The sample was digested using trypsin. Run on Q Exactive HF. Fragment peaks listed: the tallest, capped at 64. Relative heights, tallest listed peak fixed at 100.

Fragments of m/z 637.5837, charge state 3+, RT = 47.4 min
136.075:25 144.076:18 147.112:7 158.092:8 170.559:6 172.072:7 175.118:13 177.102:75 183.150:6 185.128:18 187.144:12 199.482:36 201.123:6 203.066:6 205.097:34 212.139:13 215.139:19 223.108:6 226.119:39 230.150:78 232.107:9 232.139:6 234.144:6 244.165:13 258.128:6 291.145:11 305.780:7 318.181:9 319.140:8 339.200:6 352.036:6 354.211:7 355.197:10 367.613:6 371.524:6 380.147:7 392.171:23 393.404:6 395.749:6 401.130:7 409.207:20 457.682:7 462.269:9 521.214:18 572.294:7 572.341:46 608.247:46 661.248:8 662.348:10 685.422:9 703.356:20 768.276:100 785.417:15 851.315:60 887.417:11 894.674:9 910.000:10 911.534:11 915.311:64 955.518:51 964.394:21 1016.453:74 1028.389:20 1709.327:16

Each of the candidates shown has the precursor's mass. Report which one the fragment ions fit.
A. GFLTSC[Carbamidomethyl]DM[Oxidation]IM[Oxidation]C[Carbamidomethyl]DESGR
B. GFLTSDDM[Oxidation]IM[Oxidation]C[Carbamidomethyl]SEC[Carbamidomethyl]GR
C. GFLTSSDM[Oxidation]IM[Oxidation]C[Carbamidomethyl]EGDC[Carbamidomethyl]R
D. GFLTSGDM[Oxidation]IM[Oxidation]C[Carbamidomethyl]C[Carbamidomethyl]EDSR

Choice B (GFLTSDDM[Oxidation]IM[Oxidation]C[Carbamidomethyl]SEC[Carbamidomethyl]GR). Matched b and y ions per candidate: 4 for A, 10 for B, 3 for C and 3 for D.

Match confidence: confident
Annotation: 768.276 -> y6; 177.102 -> a2; 915.311 -> y7; 851.315 -> y7-64; 608.247 -> y5; 205.097 -> b2; 392.171 -> y3; 964.394 -> y8-64; 1028.389 -> y8; 521.214 -> y4; 175.118 -> y1; 318.181 -> b3; 158.092 -> y1-17; 232.139 -> y2